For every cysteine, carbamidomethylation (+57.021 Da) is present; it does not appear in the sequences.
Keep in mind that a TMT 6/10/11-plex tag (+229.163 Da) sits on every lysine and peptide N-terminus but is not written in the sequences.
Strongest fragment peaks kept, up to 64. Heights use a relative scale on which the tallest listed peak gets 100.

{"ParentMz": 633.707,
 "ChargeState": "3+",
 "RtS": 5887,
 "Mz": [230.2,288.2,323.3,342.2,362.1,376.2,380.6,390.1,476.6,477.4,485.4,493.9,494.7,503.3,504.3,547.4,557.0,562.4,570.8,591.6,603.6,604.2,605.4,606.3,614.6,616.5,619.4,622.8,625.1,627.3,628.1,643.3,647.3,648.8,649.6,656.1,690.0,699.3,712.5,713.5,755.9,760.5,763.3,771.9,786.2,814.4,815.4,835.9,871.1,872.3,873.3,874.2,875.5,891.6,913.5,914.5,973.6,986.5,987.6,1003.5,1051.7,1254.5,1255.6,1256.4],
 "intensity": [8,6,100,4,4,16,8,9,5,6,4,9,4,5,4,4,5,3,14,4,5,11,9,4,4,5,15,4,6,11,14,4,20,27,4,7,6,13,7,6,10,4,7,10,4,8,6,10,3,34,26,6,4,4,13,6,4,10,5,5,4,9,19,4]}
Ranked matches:
#1 CLTPLVPEDLRK 0.99
Formula: C79[13C]8H149N19[15N]2O23S; Monoisotopic mass: 1898.1065 Da; Explained intensity: 43%; Cleavages seen: 8 of 11; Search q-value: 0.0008; From protein: Double-strand-break repair protein rad21 homolog (RAD21, O60216); Residues: 392-403; Organism: Homo sapiens; Precursor neutral mass: 1898.099 Da; Residues whose order the peaks leave open: P4-L5, P7-E8, L10-R11
Peak assignments:
323.3 → y3++
648.8 → y9++
376.2 → y1+
913.5 → b6+
699.3 → y10++
604.2 → b3+
986.5 → y6+
755.9 → y11++
390.1 → b1+
493.9 → y6++
1254.5 → b9+
814.4 → b5+
380.6 → y4++
914.5 → b6+ 13C
503.3 → b2+
987.6 → y6+ 13C
362.1 → a1+
760.5 → y4+

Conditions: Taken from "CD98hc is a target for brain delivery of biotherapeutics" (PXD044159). The sample is from Homo sapiens. The protease here was trypsin. Run on Orbitrap Fusion, fragmented with CID. Expect fragment mass errors of up to 0.5 m/z.